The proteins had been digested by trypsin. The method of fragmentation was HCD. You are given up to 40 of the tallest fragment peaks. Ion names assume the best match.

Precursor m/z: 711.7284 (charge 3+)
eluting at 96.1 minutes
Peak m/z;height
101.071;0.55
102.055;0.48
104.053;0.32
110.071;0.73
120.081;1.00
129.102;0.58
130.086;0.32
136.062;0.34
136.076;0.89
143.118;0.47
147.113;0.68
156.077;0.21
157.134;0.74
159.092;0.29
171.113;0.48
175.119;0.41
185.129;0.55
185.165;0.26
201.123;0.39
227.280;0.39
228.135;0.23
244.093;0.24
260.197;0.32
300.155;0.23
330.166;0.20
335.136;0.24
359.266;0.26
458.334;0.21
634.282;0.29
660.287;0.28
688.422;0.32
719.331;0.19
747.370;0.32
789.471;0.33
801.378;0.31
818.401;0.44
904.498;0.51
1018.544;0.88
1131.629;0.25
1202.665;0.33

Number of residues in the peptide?
A total of 20 residues.

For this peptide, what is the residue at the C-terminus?
Lysine (K)

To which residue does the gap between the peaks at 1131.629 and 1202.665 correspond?
That is a gap of 71.036, so it matches alanine (A) (residue mass 71.037).

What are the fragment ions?
* 147.11 = y1+
* 260.20 = y2+
* 359.27 = y3+
* 458.33 = y4+
* 688.42 = y6+
* 789.47 = y7+
* 904.50 = y8+
* 1018.54 = y9+
* 1131.63 = y10+
* 1202.67 = y11+
* 171.11 = b2+
* 300.16 = b3+
* 634.28 = b6+
* 747.37 = b7+
* 818.40 = b8+
* 129.10 = y1-H2O+
* 130.09 = y1-NH3+
* 801.38 = b8-NH3+
* 143.12 = a2+
* 157.13 = internal-IA-CO
* 185.13 = internal-IA
* 228.14 = internal-LN
* 244.09 = internal-EN
* 330.17 = internal-TEV
* 335.14 = internal-NGY
* 102.06 = E immonium
* 136.08 = Y immonium

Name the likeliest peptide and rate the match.
VAENGYIAIALNDTTEVVIK (prob. 0.90)

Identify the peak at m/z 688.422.
m/z 688.422 is identified as y6+, representing the last 6 residues (TEVVIK), charge 1+.

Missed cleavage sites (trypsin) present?
No, none.

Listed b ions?
b2, b3, b6, b7 and b8.

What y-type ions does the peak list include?
y1, y2, y3, y4, y6, y7, y8, y9, y10 and y11.